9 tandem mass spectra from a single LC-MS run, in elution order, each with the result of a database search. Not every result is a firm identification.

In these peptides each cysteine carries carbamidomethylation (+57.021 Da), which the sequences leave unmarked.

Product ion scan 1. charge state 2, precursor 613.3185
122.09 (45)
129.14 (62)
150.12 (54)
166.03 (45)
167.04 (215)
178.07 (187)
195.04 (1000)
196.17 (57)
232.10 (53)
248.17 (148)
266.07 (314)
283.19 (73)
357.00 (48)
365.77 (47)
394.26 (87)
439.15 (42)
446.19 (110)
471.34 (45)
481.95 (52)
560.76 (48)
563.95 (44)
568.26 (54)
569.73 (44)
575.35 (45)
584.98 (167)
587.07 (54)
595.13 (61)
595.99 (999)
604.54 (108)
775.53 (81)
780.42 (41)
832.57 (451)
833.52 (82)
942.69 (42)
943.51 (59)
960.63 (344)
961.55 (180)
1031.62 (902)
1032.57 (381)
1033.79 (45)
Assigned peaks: 232.10 y2+ +GR, 446.19 y4+ +TI, 575.35 y5+ +E, 775.53 y7+ +SL, 832.57 y8+ +G, 960.63 y9+ +Q, 1031.62 y10+ +A, 584.98 y11++ +H, 195.04 b2+ +GH, 266.07 b3+ +A, 394.26 b4+ +Q, 780.42 b8+, 942.69 y9-H2O+, 943.51 y9-NH3+, 178.07 b2-NH3+, 248.17 b3-H2O+, 167.04 a2+, 604.54 p-H2O++, 833.52 y8+ M+1, 961.55 y9+ M+1, 1032.57 y10+ M+1
What it could be:
1) GHAQGSLETIGR, 0.99

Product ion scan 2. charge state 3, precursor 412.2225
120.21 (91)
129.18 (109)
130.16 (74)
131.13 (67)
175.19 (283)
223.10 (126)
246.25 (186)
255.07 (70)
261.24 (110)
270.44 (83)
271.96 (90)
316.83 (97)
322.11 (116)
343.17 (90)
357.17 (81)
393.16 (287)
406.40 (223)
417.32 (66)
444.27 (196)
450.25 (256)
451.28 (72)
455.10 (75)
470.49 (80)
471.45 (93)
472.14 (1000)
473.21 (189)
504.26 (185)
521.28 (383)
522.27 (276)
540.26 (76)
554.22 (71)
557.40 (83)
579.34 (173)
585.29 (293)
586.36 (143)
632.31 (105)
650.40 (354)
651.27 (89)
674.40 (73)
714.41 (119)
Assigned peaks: 450.25 y3+ +FRK, 521.28 y4+ +A, 261.24 y4++, 650.40 y5+ +E, 322.11 y8+++ +AEI, 271.96 b2+ +DR, 343.17 b3+ +A, 472.14 b4+ +E, 585.29 b5+ +I, 714.41 b6+ +E, 393.16 b7++ +A, 504.26 y4-NH3+, 632.31 y5-H2O+, 255.07 b2-NH3+, 455.10 b4-NH3+, 406.40 p-H2O+++, 451.28 y3+ M+1, 473.21 b4+ M+1, 586.36 b5+ M+1, 651.27 y5+ M+1
What it could be:
1) DRAEIEAFRK, 0.99

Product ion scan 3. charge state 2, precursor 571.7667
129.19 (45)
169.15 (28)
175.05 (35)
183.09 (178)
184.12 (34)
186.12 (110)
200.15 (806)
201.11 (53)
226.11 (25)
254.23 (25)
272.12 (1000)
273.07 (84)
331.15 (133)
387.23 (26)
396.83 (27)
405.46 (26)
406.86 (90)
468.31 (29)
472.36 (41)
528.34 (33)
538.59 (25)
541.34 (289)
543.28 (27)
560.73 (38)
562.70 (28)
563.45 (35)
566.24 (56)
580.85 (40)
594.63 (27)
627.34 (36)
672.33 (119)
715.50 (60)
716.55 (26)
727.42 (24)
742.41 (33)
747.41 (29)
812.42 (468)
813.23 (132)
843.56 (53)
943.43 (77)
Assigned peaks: 175.05 y1+ +R, 272.12 y2+ +P, 387.23 y3+ +D, 812.42 y8+, 406.86 y8++, 943.43 y9+ +M, 472.36 y9++, 200.15 b2+ +AQ, 331.15 b3+ +M, 627.34 b7+, 254.23 y2-H2O+, 183.09 b2-NH3+, 468.31 b5-NH3+, 813.23 y8+ M+1
What it could be:
1) AQMPGAAEDPR, 0.99

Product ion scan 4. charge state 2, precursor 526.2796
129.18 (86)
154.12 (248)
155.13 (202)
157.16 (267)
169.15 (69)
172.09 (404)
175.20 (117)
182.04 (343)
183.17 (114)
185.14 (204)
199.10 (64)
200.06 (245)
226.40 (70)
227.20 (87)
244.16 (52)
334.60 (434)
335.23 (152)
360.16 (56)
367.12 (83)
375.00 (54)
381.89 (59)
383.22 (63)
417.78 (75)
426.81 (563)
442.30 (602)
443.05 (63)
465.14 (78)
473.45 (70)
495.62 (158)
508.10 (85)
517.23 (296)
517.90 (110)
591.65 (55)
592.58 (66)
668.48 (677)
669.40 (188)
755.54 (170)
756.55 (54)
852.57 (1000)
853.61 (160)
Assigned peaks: 175.20 y1+ +R, 442.30 y4+ +PGL, 668.48 y6+ +PE, 334.60 y6++, 755.54 y7+ +S, 852.57 y8+ +P, 426.81 y8++, 200.06 b2+ +QA, 157.16 y1-H2O+, 417.78 y8-H2O++, 367.12 b4-NH3+, 172.09 a2+, 517.23 p-H2O++, 669.40 y6+ M+1, 756.55 y7+ M+1, 853.61 y8+ M+1
What it could be:
1) QAPSPEPGLR, 0.99

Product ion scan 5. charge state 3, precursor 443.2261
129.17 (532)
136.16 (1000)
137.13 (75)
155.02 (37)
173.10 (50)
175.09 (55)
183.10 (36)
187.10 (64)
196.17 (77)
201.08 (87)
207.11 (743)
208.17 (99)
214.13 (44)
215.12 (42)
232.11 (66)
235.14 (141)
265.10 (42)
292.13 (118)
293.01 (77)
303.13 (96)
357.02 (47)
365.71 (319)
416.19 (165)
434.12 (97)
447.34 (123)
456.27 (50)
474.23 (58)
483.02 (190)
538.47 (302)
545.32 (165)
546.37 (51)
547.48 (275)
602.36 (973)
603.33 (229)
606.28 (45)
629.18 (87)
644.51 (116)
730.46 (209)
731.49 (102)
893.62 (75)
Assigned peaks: 175.09 y1+ +R, 232.11 y2+ +G, 303.13 y3+ +A, 416.19 y4+ +I, 545.32 y5+ +E, 602.36 y6+ +G, 730.46 y7+ +K, 365.71 y7++, 893.62 y8+ +Y, 447.34 y8++, 483.02 y9++ +A, 547.48 y10++ +E, 629.18 y11++ +Y, 235.14 b2+ +AY, 214.13 y2-H2O+, 538.47 y10-H2O++, 207.11 a2+, 136.16 immonium Y, 546.37 y5+ M+1, 603.33 y6+ M+1, 731.49 y7+ M+1
What it could be:
1) AYEAYKGEIAGR, 0.99

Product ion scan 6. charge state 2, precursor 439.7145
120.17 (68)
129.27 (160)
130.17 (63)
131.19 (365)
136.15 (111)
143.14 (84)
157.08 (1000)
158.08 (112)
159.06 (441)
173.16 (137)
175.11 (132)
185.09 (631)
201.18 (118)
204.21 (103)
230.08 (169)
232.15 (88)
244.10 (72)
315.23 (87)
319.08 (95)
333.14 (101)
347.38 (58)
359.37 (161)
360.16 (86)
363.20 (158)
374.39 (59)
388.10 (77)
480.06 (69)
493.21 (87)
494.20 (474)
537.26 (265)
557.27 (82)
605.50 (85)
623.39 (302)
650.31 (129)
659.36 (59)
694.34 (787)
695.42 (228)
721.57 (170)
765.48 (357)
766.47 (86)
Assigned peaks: 175.11 y1+ +R, 232.15 y2+ +G, 363.20 y3+ +M, 494.20 y4+ +M, 623.39 y5+ +E, 694.34 y6+ +A, 765.48 y7+ +A, 185.09 b2+ +LA, 374.39 y7-H2O++, 157.08 a2+ or y1-H2O+, 695.42 y6+ M+1, 766.47 y7+ M+1
What it could be:
1) LAAEMMGR, 0.99

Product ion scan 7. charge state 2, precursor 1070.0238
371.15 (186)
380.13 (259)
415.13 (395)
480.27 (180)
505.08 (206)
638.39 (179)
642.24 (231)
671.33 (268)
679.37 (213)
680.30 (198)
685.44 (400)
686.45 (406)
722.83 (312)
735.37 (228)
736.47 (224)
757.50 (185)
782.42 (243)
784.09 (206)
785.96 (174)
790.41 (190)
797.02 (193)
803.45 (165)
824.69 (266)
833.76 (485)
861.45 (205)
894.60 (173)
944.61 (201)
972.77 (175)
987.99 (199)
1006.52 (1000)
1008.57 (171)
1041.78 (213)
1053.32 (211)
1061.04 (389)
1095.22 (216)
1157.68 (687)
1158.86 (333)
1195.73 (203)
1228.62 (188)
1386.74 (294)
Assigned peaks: 505.08 y5+, 1157.68 y12+, 1228.62 y13+ +A, 1386.74 y15+ +SA, 415.13 b4+, 735.37 b8-H2O+, 894.60 b10-NH3+, 1061.04 p-H2O++, 1158.86 y12+ M+1
What it could be:
1) QGQTPAAVSAAPSPQATADAGSR, 0.60

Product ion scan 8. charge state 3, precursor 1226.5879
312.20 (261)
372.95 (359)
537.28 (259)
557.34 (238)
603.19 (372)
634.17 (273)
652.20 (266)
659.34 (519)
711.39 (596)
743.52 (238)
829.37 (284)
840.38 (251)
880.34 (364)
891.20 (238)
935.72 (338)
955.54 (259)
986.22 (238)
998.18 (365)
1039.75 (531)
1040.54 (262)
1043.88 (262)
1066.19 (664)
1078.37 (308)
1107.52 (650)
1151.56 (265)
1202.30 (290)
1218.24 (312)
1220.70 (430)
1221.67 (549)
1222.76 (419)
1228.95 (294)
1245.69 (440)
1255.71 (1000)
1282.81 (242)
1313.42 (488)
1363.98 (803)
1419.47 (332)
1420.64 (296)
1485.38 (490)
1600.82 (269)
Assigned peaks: 537.28 y4+, 652.20 y5+ +D, 1066.19 y9+, 1039.75 y18++, 1419.47 y26++, 711.39 b6+, 840.38 b7+ +E, 1485.38 b14+, 743.52 b14++, 1600.82 b15+ +D, 1228.95 b23++, 634.17 y5-H2O+, 1151.56 b10-H2O+, 955.54 b18-H2O++, 1220.70 p-H2O+++
What it could be:
1) (pyro)-QMLQKVEITDGGDSDILTGDQIDRTELADFNEK, 0.90

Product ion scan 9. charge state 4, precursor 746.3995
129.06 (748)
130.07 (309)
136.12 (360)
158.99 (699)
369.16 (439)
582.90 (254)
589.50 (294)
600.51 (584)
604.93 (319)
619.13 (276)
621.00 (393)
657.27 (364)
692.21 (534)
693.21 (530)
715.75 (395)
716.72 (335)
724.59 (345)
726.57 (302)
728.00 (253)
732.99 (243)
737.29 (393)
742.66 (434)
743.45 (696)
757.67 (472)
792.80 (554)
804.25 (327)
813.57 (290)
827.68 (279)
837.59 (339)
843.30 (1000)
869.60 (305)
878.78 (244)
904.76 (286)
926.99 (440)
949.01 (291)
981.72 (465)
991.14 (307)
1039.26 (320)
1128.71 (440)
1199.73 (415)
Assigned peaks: 369.16 y3+ +GHR, 724.59 y6+ +LIE, 837.59 y7+ +L, 981.72 y9+ +GS, 1128.71 y10+ +F, 1199.73 y11+ +A, 792.80 y15++, 843.30 y16++ +T, 878.78 y17++ +A, 743.45 y21+++, 136.12 b3++ +AKA, 600.51 b6+ +VET, 813.57 b9+ +GVG, 657.27 b7+ or y12++, 158.99 immonium W
What it could be:
1) AKAVETGVGIDWATAEALAFGSLLIEGHR, 0.99

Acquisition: The sample was obtained from Methylorubrum extorquens PA1. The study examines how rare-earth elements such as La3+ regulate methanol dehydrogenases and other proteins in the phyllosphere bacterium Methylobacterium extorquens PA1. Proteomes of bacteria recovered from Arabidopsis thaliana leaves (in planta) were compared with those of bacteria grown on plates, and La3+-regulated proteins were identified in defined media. Proteolytic enzyme: trypsin. Spectra were recorded on Orbitrap Fusion using HCD fragmentation. Fragments were measured at unit resolution, so match them within 0.5 m/z.